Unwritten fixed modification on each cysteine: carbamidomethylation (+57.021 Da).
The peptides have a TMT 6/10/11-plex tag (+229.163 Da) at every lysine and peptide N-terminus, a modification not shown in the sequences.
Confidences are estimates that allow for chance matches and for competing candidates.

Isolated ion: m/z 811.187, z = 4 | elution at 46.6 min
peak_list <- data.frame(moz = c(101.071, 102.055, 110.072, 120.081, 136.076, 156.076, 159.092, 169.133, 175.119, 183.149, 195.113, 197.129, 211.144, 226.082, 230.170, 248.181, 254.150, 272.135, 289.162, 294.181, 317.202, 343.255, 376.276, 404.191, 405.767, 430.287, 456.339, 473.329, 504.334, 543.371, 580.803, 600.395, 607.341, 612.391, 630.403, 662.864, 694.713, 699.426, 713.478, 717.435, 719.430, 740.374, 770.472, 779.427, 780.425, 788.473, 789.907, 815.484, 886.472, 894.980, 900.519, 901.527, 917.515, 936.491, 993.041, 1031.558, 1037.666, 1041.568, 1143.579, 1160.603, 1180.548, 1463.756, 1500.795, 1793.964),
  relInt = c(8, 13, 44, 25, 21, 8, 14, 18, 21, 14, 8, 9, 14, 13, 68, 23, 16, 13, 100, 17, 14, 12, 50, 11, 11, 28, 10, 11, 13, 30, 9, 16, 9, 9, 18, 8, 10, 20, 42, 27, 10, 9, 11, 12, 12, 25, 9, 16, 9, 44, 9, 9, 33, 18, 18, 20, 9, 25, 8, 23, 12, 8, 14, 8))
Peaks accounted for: 175.119 y1 +R | 289.162 y2 +N | 404.191 y3 +N(+0.98) | 936.491 y8 | 740.374 y12²⁺ | 789.907 y13²⁺ +V | 894.980 y15²⁺ +PL | 993.041 y17²⁺ +PV | 1041.568 y18²⁺ +P | 694.713 y18³⁺ | 317.202 b1 +S | 430.287 b2 +L | 543.371 b3 +L | 630.403 b4 +S | 717.435 b5 +S | 788.473 b6 +A | 917.515 b7 +E | 1031.558 b8 +N | 1160.603 b9 +E | 272.135 y2-NH3 | 886.472 y15-NH3²⁺ | 612.391 b4-H2O | 699.426 b5-H2O | 1143.579 b9-NH3 | 169.133 internal PV-CO | 183.149 internal PL-CO | 195.113 internal PP | 197.129 internal PV | 211.144 internal PL | 294.181 internal PPV | 101.071 immonium Q | 102.055 immonium E | 159.092 immonium W | 230.170 cleaved tag
Top hit: SLLSSAENEPPVPLVSNWRPPQPIN(+0.98)NR, 99%
Modifications: deamidation on N25 | Molecular formula: C141[13C]4H230N39[15N]O44 | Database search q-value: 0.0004 | Source protein: Carbonic anhydrase 3 (CA3, P07451) | Location: 227-253

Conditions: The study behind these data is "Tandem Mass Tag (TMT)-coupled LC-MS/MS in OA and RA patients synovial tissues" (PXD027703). Material from Homo sapiens was analysed. Quantitative proteomics comparing synovial tissue from rheumatoid arthritis and osteoarthritis patients undergoing joint replacement. Patient samples were pooled into three groups per disease, TMT-labelled, combined into one multiplex and fractionated by high pH reversed phase; each run is one fraction of the mixed sample. Conditions of this sample: run type: fraction series; material: synovial tissue; mixed groups: rheumatoid arthritis pools and osteoarthritis pools; extract: high pH reversed-phase peptide fraction. Proteins were subjected to digestion with trypsin. Instrument and fragmentation method: Q Exactive, HCD.